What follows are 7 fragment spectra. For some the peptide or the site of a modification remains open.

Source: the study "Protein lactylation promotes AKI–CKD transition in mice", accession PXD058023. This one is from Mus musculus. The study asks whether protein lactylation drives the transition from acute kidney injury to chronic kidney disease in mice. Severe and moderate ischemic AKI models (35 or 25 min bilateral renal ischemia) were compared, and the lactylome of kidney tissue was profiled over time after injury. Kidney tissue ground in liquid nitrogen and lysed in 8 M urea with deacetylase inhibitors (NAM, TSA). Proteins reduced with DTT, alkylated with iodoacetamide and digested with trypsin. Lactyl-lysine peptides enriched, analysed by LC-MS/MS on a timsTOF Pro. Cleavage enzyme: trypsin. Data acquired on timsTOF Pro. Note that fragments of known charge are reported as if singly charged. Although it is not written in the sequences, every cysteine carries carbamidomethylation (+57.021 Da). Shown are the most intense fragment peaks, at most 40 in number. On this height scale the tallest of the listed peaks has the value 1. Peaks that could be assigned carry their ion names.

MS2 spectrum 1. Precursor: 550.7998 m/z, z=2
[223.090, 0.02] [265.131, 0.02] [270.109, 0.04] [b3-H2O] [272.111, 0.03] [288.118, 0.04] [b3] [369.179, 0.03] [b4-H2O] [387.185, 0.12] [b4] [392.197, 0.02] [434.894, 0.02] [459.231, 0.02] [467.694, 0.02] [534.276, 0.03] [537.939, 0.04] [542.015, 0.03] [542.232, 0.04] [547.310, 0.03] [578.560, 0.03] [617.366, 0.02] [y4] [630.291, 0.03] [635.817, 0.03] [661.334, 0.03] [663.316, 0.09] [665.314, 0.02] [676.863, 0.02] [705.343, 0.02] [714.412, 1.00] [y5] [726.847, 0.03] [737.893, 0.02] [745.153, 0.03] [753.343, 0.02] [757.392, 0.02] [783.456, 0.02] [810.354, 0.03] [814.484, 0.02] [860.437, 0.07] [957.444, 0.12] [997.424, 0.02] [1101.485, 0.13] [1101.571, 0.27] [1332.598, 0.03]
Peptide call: DATVPDLK(+86.04)R (outside chance)

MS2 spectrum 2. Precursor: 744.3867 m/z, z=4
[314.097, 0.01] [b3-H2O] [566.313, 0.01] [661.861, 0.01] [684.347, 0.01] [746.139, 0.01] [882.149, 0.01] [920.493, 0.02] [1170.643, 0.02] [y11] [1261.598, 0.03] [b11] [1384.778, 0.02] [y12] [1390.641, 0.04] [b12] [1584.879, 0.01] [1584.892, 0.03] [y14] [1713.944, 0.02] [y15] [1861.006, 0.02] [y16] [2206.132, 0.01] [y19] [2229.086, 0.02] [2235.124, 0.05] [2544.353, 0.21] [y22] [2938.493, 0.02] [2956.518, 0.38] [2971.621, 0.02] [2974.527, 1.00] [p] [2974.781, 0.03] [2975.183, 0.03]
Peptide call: ESDVPLKSEEFEVTK(+86.04)TAVSHRPGAFK (uncertain)

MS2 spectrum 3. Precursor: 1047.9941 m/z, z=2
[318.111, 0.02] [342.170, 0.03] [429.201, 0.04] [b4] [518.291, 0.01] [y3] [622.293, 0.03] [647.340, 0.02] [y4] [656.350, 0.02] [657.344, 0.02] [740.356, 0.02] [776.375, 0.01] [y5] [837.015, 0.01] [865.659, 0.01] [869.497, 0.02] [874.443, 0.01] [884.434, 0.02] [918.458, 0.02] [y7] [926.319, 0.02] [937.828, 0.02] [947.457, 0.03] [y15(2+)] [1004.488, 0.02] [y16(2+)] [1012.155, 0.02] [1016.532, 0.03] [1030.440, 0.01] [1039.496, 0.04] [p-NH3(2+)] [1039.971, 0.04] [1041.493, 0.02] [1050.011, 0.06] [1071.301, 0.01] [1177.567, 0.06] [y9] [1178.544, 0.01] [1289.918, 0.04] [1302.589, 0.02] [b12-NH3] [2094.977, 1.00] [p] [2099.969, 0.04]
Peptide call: SNLNNIDFQMAAEEEK(+86.04)R (outside chance)

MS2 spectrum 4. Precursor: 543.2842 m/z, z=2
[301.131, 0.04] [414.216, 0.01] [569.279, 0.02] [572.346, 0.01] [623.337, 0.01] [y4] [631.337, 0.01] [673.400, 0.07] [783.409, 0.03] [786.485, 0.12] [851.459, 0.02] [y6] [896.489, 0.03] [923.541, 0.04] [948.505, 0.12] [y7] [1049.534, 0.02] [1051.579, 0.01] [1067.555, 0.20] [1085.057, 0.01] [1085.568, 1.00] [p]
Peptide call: HPDIFK(+86.04)DK (outside chance); or HPDIFKDK(+86.04) (outside chance)
Same sequence; the site is what is uncertain.

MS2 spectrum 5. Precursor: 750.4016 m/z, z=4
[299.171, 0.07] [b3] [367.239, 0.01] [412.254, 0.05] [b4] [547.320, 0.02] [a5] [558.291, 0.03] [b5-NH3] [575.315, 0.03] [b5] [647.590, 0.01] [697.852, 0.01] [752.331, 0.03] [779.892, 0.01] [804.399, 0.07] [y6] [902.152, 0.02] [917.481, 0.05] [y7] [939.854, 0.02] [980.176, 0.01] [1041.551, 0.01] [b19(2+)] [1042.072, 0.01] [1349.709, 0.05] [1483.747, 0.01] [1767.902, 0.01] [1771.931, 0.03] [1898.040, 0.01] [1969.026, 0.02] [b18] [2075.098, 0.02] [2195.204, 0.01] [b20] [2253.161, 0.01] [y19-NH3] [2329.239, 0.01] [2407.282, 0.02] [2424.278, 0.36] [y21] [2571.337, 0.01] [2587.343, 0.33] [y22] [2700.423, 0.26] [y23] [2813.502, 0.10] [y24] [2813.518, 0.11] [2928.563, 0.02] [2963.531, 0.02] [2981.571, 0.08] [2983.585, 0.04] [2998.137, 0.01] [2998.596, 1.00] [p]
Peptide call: ANIIYPGHGPVIHNAEAK(+86.04)ILEYISHR (outside chance)

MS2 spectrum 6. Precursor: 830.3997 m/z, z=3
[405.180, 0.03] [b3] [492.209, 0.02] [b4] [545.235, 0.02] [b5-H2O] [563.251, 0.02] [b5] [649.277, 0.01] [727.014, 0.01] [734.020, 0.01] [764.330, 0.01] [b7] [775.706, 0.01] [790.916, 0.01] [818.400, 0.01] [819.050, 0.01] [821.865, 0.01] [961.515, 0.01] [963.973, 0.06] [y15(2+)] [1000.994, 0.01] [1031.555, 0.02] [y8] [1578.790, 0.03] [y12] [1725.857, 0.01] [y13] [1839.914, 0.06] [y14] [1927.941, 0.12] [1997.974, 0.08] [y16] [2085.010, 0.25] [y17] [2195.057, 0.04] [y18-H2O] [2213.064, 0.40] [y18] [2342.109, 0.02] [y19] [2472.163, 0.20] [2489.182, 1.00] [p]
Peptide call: FEQSASNFYQQQAEGHK(+86.04)LYK (uncertain)

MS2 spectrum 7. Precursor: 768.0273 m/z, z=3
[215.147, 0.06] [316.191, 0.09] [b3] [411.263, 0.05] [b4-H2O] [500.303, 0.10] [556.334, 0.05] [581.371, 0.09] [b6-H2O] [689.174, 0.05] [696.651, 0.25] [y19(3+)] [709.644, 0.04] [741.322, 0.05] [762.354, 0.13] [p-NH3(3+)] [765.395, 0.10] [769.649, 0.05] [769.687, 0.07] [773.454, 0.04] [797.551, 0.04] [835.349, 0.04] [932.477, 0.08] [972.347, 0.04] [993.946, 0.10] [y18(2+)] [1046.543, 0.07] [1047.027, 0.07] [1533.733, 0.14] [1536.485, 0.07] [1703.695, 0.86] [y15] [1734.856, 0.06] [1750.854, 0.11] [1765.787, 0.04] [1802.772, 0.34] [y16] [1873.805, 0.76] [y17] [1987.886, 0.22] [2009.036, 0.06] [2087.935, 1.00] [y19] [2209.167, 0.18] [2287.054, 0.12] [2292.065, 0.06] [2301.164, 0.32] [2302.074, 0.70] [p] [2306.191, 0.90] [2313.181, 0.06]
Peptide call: TITIAVPDK(+86.04)ATHDGSSCGDDR (outside chance)